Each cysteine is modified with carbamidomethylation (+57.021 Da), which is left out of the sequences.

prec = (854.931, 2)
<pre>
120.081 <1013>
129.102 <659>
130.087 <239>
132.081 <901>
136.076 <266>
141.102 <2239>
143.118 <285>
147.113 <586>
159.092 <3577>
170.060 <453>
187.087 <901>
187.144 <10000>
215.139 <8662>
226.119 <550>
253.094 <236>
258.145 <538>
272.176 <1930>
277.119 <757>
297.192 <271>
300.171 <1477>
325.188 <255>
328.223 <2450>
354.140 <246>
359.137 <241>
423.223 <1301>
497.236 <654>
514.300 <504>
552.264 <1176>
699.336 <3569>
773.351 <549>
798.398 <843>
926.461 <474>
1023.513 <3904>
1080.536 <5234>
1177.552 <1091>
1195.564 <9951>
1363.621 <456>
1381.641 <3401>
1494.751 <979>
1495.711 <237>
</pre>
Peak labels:
147.113: y(1) +K
423.223: y(3) +FE
552.264: y(4) +E
699.336: y(5) +F
798.398: y(6) +V
926.461: y(8) +AG
1023.513: y(9) +P
1080.536: y(10) +G
1195.564: y(11) +N(+0.98)
1381.641: y(12) +W
215.139: b(2) +TI
328.223: b(3) +L
514.300: b(4) +W
129.102: y(1)-18
130.087: y(1)-17
258.145: y(2)-18
1177.552: y(11)-18
1363.621: y(12)-18
187.144: a(2)
226.119: int(GPA)
272.176: int(LW-28)
277.119: int(FE)
300.171: int(LW)
325.188: int(PAGV)
359.137: int(WN(+0.98)G)
120.081: imm(F)
159.092: imm(W)
Peptide call: TILWN(+0.98)GPAGVFEFEK (secure, 99%)
Mods: deamidation on N5
Monoisotopic mass: 1707.8508 Da
Matched intensity: 89%
Bonds covered: 11 of 14
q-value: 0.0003
Measured neutral mass: 1707.847 Da

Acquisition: The sample derives from Verticillium dahliae JR2. Conditions of this sample: strain: JR2; material: mycelium; medium: potato dextrose medium; time: 72 h growth; extract: GFP-Trap affinity pull-down. The proteins were cleaved with trypsin. Instrument for these spectra: Q Exactive HF. Multiply charged fragments may be listed at their singly charged m/z, since the data were charge-deconvoluted.